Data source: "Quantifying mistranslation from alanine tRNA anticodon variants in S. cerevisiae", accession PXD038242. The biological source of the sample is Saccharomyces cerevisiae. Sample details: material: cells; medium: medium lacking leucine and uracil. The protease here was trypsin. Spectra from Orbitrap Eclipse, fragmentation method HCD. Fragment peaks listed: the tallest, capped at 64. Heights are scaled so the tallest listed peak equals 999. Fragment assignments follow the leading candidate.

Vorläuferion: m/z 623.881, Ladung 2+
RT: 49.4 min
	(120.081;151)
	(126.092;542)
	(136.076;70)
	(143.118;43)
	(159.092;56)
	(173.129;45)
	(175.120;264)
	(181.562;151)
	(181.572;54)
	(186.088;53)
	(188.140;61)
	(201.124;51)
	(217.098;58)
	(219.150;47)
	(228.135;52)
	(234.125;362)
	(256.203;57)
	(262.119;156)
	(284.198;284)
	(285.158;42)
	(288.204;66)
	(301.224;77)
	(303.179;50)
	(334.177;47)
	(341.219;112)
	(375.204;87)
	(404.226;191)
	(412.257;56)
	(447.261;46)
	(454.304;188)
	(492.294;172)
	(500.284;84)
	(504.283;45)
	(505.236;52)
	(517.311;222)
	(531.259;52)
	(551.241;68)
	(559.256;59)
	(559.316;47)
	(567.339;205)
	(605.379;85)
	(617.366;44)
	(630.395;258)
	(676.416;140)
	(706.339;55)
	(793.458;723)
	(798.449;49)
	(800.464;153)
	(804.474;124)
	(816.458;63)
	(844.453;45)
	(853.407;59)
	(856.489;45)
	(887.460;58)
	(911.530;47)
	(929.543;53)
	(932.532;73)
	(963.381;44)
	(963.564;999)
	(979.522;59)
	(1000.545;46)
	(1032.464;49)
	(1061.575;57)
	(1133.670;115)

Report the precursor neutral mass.
Using (m/z − 1.00728) × 2, the mass is 1245.747 Da.

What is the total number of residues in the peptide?
9 residues long.

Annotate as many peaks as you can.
[(175.120, "y1+ +R"), (303.179, "y2+ +Q"), (404.226, "y3+ +T"), (517.311, "y4+ +L"), (630.395, "y5+ +L"), (793.458, "y6+ +Y"), (963.564, "y7+ +K(ac)"), (1133.670, "y8+ +K(ac)"), (567.339, "y8++"), (284.198, "b2+ +IK(ac)"), (454.304, "b3+ +K(ac)"), (617.366, "b4+ +Y"), (500.284, "y4-NH3+"), (256.203, "a2+"), (334.177, "int(K(ac)Y)"), (341.219, "int(K(ac)K(ac))"), (447.261, "int(K(ac)YL)"), (504.283, "int(K(ac)K(ac)Y)"), (126.092, "immonium K(ac)-NH3"), (136.076, "immonium Y"), (143.118, "immonium K(ac)")]

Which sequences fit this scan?
IK(ac)K(ac)YLLTQR
Match confidence: very likely, 90%
Competing matches: -

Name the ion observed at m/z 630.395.
That peak, m/z 630.395, is y5+: the last 5 residues (LLTQR), charge 1+.

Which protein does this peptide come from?
Pre-mRNA-splicing factor 8 (PRP8, P33334), residues 954 to 962.

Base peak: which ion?
Identity of m/z 963.564: y7+ - the last 7 residues (KYLLTQR), charge 1+.

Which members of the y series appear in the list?
y1, y2, y3, y4, y5, y6, y7 and y8.